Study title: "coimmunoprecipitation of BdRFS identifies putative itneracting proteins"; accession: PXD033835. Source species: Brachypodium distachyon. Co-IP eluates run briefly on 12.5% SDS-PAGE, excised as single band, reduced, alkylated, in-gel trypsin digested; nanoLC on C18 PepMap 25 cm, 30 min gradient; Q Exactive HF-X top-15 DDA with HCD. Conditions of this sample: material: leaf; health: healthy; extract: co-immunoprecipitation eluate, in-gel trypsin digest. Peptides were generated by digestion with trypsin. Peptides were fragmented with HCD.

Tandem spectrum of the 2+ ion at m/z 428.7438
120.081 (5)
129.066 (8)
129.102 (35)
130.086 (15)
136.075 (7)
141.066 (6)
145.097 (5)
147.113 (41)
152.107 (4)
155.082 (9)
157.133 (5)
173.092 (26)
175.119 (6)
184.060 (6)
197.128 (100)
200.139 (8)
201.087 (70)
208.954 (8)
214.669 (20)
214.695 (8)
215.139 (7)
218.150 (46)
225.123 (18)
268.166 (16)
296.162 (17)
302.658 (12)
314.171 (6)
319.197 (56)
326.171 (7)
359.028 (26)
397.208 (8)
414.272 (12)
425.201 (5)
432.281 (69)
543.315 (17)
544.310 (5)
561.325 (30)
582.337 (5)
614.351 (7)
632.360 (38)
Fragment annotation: y1 147.113 | y2 218.150 | y3 319.197 | y4 432.281 | y5 561.325 | y6 632.360 | b2 225.123 | b3 296.162 | b4 425.201 | y1-H2O 129.102 | y1-NH3 130.086 | y2-H2O 200.139 | y4-H2O 414.272 | y5-H2O 543.315 | y6-H2O 614.351 | a2 197.128 | a3 268.166 | a4 397.208 | TA-CO internal 145.097 | TA-H2O internal 155.082 | TA internal 173.092 | AE internal 201.087 | LT internal 215.139 | LAE internal 314.171
ID: [-17.0265]-QLAELTAK - 99%
Mods: cyclisation to pyroglutamate on the N-terminus
Elemental formula: C38H65N9O13
Precursor mass error: +3.3 ppm
Bond coverage: 6 of 7
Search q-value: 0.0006
Taxon: Brachypodium distachyon
Precursor neutral mass: 855.473 Da